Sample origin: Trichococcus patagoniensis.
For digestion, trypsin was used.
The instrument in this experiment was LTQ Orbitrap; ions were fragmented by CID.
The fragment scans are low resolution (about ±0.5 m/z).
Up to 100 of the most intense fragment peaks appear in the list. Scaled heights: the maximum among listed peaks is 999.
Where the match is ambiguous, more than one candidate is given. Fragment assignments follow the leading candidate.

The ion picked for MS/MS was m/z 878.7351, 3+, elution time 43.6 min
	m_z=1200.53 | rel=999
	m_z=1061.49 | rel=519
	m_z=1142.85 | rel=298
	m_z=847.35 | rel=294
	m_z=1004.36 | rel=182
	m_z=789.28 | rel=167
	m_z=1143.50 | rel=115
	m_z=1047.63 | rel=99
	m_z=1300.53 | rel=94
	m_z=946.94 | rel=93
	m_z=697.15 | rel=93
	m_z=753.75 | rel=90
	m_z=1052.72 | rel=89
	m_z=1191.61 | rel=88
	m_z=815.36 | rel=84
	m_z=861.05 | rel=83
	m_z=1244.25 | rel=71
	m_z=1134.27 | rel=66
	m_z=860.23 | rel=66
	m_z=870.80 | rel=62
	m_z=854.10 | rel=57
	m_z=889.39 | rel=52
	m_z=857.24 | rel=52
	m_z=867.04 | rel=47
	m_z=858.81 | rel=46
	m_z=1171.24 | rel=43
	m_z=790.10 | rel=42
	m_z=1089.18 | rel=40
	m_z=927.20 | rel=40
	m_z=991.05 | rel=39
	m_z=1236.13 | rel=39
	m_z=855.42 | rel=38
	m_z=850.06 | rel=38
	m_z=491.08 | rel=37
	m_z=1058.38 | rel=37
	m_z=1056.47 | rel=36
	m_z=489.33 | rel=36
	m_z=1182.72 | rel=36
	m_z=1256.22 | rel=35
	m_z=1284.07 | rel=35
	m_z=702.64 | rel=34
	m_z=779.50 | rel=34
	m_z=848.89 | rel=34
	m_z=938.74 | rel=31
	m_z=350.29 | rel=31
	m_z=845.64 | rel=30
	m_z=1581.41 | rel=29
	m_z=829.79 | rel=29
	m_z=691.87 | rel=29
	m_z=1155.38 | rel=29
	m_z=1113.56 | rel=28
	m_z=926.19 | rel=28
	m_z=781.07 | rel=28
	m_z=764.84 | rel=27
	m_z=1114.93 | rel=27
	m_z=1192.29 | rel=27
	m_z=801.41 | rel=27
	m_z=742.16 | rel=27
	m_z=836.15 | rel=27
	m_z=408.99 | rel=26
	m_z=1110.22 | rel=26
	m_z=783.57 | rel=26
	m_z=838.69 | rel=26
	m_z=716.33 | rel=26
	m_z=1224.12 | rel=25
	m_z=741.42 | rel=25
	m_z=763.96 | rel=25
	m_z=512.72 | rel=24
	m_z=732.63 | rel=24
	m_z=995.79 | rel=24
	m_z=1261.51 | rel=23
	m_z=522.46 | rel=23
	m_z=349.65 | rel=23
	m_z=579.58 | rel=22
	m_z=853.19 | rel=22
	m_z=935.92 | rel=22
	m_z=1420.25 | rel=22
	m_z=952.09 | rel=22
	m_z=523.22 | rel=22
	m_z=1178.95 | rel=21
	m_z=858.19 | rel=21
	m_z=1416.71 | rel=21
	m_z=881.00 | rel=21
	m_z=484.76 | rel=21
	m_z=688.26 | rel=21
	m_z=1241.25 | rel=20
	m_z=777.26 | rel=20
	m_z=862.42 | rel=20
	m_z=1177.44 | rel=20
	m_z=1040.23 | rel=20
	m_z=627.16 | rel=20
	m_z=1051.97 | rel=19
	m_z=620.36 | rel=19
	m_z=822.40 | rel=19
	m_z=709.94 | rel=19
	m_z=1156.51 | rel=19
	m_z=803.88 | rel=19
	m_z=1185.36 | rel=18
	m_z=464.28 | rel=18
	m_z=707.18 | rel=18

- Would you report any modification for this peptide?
  No, none.

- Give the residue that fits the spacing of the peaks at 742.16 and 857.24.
  The two peaks differ by 115.08; this matches aspartate (D), residue mass 115.03.

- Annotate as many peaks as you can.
  697.15 [y11^2+] | 753.75 [y12^2+ +L] | 946.94 [y16^2+] | 1004.36 [y17^2+ +D] | 1061.49 [y18^2+ +N] | 1142.85 [y19^2+ +Y] | 1200.53 [y20^2+ +D] | 627.16 [b5] | 742.16 [b6 +D] | 857.24 [b7 +D] | 935.92 [b16^2+] | 1056.47 [b18^2+ +QI] | 1113.56 [b19^2+ +N] | 1052.72 [y18-H2O^2+] | 1191.61 [y20-H2O^2+] | 1047.63 [b18-H2O^2+] | 858.19 [b7 13C]

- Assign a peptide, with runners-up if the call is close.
  SFDYNDDSLALHTDLYQINMMK
ID confidence: near certain

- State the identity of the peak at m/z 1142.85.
  The ion at m/z 1142.85 is y19^2+, corresponding to the last 19 residues (YNDDSLALHTDLYQINMMK), charge 2+.

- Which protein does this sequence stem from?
  Nicotinate phosphoribosyltransferase (C8U37_106171, A0A2T5IMK1), residues 2 to 23.

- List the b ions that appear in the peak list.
  b5, b6, b7, b16, b18 and b19.